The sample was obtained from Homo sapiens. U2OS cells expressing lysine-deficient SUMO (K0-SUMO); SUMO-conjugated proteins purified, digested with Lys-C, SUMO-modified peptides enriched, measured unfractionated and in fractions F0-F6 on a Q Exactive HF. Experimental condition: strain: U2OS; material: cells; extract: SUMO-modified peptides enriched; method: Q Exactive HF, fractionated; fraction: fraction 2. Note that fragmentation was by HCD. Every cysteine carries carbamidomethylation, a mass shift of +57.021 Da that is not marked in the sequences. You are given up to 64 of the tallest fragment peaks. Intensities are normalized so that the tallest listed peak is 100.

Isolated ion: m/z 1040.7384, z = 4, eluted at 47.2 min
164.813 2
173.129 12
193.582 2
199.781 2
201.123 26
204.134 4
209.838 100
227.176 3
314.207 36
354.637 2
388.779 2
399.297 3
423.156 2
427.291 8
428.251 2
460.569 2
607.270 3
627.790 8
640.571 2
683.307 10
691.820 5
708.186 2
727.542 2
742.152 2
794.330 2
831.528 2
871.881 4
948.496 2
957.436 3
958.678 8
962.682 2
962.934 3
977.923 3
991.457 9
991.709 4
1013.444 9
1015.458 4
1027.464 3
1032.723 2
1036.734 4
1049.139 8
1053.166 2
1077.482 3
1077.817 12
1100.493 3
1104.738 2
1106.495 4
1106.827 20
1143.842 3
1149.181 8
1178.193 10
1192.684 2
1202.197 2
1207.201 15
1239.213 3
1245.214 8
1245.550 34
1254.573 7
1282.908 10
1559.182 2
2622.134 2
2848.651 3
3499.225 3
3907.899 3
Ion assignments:
204.134: y2
607.270: y6
1100.493: y10
1254.573: y12
627.790: y12^2
691.820: y13^2
871.881: y17^2
977.923: y19^2
1013.444: y20^2
1077.482: y31^3
1106.495: y32^3
1149.181: y33^3
1178.193: y34^3
1207.201: y35^3
1245.214: y36^3
1282.908: y37^3
201.123: b2
314.207: b3
427.291: b4
683.307: y13-NH3^2
173.129: a2
399.297: a4
227.176: LL internal
428.251: LLNS internal
1077.817: y31^3+i
1245.550: y36^3+i
Peptide candidates:
  SLLLNSSQSSTSEETVLRSDAPDSTGDQPGLHQDNSSN[Deamidated]GK (75%)
  SLLLNSSQSSTSEETVLRSDAPDSTGDQPGLHQDN[Deamidated]SSNGK (15%)
Organism: Homo sapiens | Observed mass: 4158.924 Da